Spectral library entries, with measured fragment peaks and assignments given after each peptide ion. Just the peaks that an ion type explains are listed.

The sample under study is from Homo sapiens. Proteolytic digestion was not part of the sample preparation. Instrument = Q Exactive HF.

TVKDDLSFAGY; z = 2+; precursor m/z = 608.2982
84.081   23 (imm K-NH3); 86.097   28 (imm L/I); 101.071   8 (internal-AG-CO); 120.081   100 (imm F); 129.066   5 (internal-AG)
136.076   54 (imm Y); 173.129   42 (a2); 182.081   95 (y1); 191.118   7 (internal-FA-CO); 201.124   9 (b2)
207.113   8 (internal-SF-CO); 219.113   6 (internal-FA); 221.093   5 (y2-H2O); 235.108   6 (internal-SF); 239.103   72 (y2)
244.129   7 (internal-KD); 276.134   4 (internal-FAG); 310.140   10 (y3); 359.157   4 (internal-KDD); 431.180   5 (internal-DDLS)
472.239   7 (internal-KDDL); 541.261   8 (b5-H2O); 559.271   12 (b5); 672.361   5 (b6); 741.375   22 (b7-H2O)
906.454   15 (b8); 1015.474   13 (y9)
P(correct): 99%